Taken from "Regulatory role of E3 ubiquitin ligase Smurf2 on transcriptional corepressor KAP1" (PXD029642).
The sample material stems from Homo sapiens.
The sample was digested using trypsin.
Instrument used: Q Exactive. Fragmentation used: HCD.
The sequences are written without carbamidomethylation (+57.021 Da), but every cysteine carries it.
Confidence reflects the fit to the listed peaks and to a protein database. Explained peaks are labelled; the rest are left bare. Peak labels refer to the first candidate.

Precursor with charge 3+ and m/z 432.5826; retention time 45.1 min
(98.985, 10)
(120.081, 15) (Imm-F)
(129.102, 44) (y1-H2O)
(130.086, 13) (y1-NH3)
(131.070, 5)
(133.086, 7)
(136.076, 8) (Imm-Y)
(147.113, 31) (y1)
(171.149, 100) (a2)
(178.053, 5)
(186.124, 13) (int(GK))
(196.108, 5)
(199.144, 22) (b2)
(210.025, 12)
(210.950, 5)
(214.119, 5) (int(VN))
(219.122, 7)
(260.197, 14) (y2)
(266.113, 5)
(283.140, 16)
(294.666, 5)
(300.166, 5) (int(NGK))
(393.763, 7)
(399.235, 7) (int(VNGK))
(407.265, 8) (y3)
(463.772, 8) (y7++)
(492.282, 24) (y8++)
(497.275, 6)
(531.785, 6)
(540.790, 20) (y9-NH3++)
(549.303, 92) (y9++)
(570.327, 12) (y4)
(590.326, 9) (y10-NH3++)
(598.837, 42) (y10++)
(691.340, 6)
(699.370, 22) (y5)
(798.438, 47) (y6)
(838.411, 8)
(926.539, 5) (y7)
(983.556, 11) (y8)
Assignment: VVNGKVEYFLK - high, 99%
PTMs: none
Formula: C62H98N14O16
Explained intensity: 83%
Cleavages seen: 10 of 10
Protein: Chromobox protein homolog 3 (CBX3, Q13185)
Position in protein: 40-50
Species: Homo sapiens
Precursor neutral mass: 1294.726 Da